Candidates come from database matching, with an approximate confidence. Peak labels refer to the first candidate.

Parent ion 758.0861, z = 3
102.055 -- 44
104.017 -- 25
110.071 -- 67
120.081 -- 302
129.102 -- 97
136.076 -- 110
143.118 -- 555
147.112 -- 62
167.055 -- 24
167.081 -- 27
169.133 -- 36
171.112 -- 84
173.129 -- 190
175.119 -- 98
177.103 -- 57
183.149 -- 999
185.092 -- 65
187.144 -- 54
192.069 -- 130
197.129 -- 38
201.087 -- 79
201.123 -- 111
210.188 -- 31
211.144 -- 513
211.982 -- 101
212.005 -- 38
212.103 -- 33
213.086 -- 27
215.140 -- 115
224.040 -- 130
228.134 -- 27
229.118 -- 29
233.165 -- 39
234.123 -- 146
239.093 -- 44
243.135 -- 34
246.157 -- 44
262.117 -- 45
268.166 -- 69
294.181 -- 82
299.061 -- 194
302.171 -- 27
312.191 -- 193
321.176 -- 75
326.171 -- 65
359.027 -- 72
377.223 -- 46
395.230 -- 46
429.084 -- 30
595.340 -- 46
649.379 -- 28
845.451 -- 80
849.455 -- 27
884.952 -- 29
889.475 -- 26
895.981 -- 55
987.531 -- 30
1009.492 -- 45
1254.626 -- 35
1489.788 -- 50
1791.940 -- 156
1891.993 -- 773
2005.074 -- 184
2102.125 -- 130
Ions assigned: 175.119 -> y1 +R | 849.455 -> y7 | 1489.788 -> y13 | 845.451 -> y15²⁺ +SI | 895.981 -> y16²⁺ +T | 1891.993 -> y17 +T | 2005.074 -> y18 +L | 2102.125 -> y19 +P | 171.112 -> b2 +GI | 268.166 -> b3 +P | 143.118 -> a2 | 294.181 -> int(PLT-H2O) | 302.171 -> int(TSI) | 312.191 -> int(PLT) | 120.081 -> immonium F
Candidates, best first:
  GIPLTTSIAALNRDTNLQAFR (90%)
Mods: none
Formula: C99H166N30O31
Calculated mass: 2271.2335 Da
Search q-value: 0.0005
Protein match: Succinate dehydrogenase iron-sulfur subunit (sdhB, P08066)
Residues: 225-245
Protein's organism: Bacillus subtilis
Residues the ladder does not order: G1-I2, S7-I8, A9-D14, T15-F20

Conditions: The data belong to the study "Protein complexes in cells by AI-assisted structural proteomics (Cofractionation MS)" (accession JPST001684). Species of origin: Bacillus subtilis subsp. subtilis str. 168. Conditions of this sample: strain: 168. For digestion, trypsin was used. The spectra were recorded on Q Exactive.